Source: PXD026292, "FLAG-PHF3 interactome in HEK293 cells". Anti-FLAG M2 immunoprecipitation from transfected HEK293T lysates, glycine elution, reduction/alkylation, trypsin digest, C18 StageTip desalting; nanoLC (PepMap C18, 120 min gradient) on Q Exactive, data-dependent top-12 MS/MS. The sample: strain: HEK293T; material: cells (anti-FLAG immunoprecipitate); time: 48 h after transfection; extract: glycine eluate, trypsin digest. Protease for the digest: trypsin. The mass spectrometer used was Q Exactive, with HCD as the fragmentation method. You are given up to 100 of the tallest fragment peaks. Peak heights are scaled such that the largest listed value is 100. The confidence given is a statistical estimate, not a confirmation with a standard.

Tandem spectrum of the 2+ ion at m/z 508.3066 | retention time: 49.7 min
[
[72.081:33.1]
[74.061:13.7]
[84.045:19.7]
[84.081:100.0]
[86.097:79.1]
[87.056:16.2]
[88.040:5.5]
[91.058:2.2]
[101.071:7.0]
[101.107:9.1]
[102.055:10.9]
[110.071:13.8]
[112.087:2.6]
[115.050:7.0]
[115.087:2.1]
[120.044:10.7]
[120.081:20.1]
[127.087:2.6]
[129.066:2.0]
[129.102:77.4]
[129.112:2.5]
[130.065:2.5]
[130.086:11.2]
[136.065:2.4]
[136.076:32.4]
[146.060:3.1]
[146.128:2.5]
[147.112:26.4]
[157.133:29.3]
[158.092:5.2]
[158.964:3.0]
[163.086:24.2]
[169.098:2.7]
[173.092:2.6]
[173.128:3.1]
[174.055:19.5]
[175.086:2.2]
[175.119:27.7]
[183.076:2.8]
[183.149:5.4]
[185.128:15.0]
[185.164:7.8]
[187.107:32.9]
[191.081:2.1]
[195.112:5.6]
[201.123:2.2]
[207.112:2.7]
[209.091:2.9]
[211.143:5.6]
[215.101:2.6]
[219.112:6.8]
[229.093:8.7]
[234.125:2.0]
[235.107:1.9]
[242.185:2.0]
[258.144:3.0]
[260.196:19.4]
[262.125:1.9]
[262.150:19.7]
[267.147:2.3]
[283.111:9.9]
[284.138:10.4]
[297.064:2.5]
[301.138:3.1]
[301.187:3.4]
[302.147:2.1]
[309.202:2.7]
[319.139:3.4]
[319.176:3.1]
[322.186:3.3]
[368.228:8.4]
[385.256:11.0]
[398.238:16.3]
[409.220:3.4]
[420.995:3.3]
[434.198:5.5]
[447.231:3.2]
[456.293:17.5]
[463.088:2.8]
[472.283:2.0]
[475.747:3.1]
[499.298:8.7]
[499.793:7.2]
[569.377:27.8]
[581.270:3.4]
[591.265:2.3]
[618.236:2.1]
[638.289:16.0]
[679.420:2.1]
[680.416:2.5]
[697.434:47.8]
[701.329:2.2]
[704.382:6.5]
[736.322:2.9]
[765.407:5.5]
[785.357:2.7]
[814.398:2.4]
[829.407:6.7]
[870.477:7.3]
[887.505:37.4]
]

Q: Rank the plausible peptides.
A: KW[Trp->Kynurenin]QLAPLR 90%

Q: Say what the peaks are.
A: 84.08 [immonium K-NH3], 86.10 [immonium L/I], 697.43 [y6], 887.51 [y7], 569.38 [y5], 175.12 [y1], 84.05 [immonium Q-NH3], 456.29 [y4], 385.26 [y3], 101.11 [a1], 499.30 [precursor-H2O^2+], 368.23 [y3-NH3], 870.48 [y7-NH3], 499.79 [precursor-NH3^2+], 101.07 [immonium Q], 158.09 [y1-NH3], 447.23 [b3], 319.18 [b2], 112.09 [immonium R-NH3], 129.11 [immonium R], 680.42 [y6-NH3], 302.15 [b2-NH3]

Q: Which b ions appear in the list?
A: b2 and b3.

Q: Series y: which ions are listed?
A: y1, y3, y4, y5, y6 and y7.